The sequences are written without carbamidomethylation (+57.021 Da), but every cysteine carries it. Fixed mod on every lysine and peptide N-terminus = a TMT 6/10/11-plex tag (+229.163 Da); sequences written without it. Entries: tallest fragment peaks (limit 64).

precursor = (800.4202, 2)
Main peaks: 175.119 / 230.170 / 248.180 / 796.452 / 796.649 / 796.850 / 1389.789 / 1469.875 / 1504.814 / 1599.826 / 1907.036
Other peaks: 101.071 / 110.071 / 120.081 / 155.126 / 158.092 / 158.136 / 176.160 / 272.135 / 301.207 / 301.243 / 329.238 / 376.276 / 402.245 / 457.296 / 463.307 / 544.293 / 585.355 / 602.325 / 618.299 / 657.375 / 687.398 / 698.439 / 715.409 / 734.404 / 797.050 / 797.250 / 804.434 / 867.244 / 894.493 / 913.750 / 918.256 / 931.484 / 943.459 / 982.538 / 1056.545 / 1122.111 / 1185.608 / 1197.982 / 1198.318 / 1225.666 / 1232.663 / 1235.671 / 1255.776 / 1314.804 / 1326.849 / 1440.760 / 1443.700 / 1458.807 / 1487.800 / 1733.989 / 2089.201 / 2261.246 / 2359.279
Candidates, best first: {"GQELPLDEQWR": 0.90}
PTMs: only the fixed ones
Formula: C68[13C]4H111N18[15N]O22
Calculated monoisotopic mass: 1598.8256 Da
Precursor error: +0.2 ppm
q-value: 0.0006
Source protein: Potassium-transporting ATPase alpha chain 1 (ATP4A, P20648)
Residues: 536-546
Species: Homo sapiens
Residues the ladder does not order: G1-E3, P5-D7, E8-W10
Peak labels:
* 101.07 = imm. Q
* 158.09 = y1-17
* 175.12 = y1
* 230.17 = whole tag
* 544.29 = b3
* 618.30 = y4
* 657.38 = b4
* 943.46 = y7
* 982.54 = b7
* 1056.55 = y8
* 1599.83 = p

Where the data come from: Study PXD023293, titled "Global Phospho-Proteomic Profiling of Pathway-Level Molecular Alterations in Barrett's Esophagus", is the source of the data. Organism(s): Homo sapiens. Recorded for this sample: material: esophageal biopsy; multiplexed: Barrett's esophagus, paired adjacent normal and non-Barrett's control biopsies. Enzymatic digestion was performed using trypsin. These spectra were measured on Q Exactive HF-X. Fragment m/z values are singly charged equivalents where a charge could be assigned, and as recorded otherwise.